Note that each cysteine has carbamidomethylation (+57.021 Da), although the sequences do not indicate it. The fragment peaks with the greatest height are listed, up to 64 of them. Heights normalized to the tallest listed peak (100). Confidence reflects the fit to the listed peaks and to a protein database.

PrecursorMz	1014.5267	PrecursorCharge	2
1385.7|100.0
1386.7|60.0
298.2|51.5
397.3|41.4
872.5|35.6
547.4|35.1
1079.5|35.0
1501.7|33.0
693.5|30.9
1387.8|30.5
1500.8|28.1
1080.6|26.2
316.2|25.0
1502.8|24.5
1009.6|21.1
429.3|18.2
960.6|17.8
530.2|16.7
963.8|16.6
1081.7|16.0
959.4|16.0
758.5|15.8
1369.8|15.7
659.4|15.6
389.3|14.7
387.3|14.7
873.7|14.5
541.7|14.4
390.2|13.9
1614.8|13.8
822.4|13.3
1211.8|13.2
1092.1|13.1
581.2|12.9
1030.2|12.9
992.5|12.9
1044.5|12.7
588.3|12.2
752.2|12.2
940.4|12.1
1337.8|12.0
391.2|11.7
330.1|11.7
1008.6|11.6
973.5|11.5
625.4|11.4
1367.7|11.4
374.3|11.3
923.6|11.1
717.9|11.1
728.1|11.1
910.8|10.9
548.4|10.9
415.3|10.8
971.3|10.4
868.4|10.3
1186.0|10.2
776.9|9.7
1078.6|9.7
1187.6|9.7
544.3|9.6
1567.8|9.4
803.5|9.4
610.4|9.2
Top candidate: ITTVIDPTNNSPLDCVIR - 99%
Modifications: only the fixed ones
Molecular formula: C86H146N24O30S
Calculated mass: 2027.0357 Da
Error: +1.5 ppm
Bond coverage: 7 of 17
Precursor neutral mass: 2027.039 Da
Explained peaks: 298.2 [b3-H2O] | 316.2 [b3] | 387.3 [y3 or a4] | 397.3 [b4-H2O] | 415.3 [b4] | 547.4 [y4] | 548.4 [y4 isotope] | 625.4 [b6-H2O] | 693.5 [y12^2+] | 758.5 [y6-NH3] | 872.5 [y7] | 873.7 [y7 isotope] | 1187.6 [y10] | 1367.7 [y12-H2O] | 1385.7 [y12] | 1386.7 [y12 isotope] | 1500.8 [y13]

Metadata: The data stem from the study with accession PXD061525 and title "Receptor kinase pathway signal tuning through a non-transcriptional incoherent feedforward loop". Sample source (organism): Arabidopsis thaliana. Experimental condition: treatment: CLE45 peptide; material: roots; dose: 20 nM; time: 3 h treatment; extract: anti-GFP immunoprecipitate, gel lane 15-250 kDa. Proteins were subjected to digestion with trypsin. Run on Orbitrap Fusion. The fragment scans are low resolution (about ±0.5 m/z).